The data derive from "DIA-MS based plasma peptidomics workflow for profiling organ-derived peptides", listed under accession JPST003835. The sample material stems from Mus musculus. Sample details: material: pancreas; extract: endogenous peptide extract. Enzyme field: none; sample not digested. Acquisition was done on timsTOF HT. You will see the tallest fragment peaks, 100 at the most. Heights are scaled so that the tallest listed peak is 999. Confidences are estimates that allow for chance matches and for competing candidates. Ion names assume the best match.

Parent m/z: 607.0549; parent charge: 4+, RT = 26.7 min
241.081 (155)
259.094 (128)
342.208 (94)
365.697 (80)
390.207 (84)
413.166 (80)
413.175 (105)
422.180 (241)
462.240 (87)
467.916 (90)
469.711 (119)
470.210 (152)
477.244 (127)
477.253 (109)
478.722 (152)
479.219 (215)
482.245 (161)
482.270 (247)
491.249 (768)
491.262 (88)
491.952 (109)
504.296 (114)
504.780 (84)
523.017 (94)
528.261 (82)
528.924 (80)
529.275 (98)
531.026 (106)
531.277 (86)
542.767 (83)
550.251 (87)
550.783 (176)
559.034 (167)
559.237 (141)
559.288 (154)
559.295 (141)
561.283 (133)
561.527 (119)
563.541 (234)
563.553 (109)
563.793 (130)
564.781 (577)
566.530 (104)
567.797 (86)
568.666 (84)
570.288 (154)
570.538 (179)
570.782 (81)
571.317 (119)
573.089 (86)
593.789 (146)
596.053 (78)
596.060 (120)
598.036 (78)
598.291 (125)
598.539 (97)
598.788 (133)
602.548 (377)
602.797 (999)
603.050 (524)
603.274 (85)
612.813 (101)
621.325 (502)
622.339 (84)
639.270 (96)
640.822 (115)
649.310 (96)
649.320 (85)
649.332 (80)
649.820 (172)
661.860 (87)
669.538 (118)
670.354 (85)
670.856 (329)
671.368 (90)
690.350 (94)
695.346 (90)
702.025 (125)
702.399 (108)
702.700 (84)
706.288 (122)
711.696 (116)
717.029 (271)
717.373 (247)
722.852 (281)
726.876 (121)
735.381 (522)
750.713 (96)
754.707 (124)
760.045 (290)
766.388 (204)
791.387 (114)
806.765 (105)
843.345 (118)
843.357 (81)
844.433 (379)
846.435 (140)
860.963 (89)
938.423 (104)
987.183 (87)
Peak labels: 706.288 [y6]; 843.345 [y7]; 422.180 [y7^2]; 478.722 [y8^2]; 649.320 [y11^2]; 722.852 [y12^2]; 482.245 [y12^3]; 791.387 [y13^2]; 482.270 [b4]; 365.697 [b6^2]; 844.433 [b7]; 491.249 [b8^2]; 564.781 [b9^2]; 621.325 [b10^2]; 670.856 [b11^2]; 735.381 [b12^2]; 717.029 [b18^3]; 760.045 [b19^3]; 259.094 [y2-H2O]; 413.175 [y7-H2O^2]; 938.423 [y8-H2O]; 469.711 [y8-H2O^2]; 470.210 [y8-NH3^2]; 612.813 [b10-NH3^2]; 661.860 [b11-H2O^2]; 726.876 [b12-NH3^2]; 602.548 [p-H2O^4]; 602.797 [p-NH3^4]; 559.288 [int(PVFTN)]; 603.050 [p-NH3^4 M+1]
Suggested sequence: ERPVFTNHFLVELHKDGEEE (very high, 99%)
Mods: none
Elemental formula: C108H161N29O35
Calculated monoisotopic mass: 2424.1710 Da
Mass error: +8.0 ppm
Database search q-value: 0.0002
Organism: Mus musculus
Observed mass: 2424.190 Da
Residues the ladder does not order: E1-V4, F5-T6, K15-E18